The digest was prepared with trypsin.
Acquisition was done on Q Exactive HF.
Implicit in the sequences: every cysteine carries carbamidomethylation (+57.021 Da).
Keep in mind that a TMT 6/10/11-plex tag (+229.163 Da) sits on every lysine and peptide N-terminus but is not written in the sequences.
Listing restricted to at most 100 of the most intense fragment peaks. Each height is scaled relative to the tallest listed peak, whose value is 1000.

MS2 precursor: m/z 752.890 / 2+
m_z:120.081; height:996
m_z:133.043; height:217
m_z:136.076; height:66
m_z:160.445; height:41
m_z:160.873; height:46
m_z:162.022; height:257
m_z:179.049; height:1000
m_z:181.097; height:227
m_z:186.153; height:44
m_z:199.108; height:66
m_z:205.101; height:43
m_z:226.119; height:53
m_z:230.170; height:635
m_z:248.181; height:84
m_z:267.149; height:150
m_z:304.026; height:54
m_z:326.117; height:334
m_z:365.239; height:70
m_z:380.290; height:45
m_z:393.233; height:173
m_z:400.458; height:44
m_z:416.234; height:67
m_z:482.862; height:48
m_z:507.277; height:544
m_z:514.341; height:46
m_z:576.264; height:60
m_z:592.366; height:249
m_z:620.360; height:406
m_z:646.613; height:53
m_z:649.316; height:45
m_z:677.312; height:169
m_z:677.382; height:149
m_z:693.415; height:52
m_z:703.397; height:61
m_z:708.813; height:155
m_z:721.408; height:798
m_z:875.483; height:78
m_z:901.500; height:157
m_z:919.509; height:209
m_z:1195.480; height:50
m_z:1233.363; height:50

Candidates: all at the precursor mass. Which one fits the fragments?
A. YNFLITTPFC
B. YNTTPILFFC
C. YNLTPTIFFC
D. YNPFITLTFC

The answer is C. Count of matched b and y ions: 4 for A, 5 for B, 7 for C and 4 for D.

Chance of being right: 99%
Ion assignments:
- y1, 179.05
- imm F, 120.08
- b4, 721.41
- intact tag, 230.17
- b2, 507.28
- b3, 620.36
- y2, 326.12
- a3, 592.37
- TP-H2O internal, 181.10
- imm C(cam), 133.04
- b6, 919.51
- b1, 393.23
- b6-H2O, 901.50
- a1, 365.24
- TP internal, 199.11
- imm Y, 136.08
- b4-H2O, 703.40
- a4, 693.42